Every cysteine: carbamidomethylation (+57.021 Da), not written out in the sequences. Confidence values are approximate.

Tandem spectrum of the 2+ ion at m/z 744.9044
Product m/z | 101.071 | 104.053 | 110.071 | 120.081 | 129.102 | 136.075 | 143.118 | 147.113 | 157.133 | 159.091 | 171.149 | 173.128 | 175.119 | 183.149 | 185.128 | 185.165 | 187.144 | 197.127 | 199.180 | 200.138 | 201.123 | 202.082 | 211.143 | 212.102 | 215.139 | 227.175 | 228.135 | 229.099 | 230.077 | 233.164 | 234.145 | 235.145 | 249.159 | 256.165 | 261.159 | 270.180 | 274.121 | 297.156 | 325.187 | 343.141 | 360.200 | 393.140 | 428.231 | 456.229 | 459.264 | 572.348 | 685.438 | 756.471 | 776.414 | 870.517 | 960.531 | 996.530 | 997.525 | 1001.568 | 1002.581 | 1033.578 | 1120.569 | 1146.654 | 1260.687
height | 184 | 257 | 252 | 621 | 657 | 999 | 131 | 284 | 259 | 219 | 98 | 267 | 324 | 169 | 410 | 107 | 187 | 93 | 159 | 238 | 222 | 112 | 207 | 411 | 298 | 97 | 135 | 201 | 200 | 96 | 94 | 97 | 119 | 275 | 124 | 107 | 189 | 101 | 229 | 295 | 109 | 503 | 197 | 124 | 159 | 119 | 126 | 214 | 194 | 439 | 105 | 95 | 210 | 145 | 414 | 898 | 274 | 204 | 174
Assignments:
175.12: y_1
360.20: y_3
459.26: y_4
572.35: y_5
685.44: y_6
756.47: y_7
870.52: y_8
1033.58: y_9
1146.65: y_10
1260.69: y_11
229.10: b_2
343.14: b_3
456.23: b_4
428.23: a_4
325.19: internal PNI
101.07: Imm-Q
104.05: Imm-M
136.08: Imm-Y
Putative IDs:
- MPNIYNALIVQGR (prob. 99%)
PTMs: none | Chemical formula: C66H109N19O18S | Calculated mass: 1487.7919 Da | Intensity explained: 37%

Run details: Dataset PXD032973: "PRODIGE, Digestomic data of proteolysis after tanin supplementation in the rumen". The sample was obtained from Medicago x varia. Digestion of the proteins employed trypsin.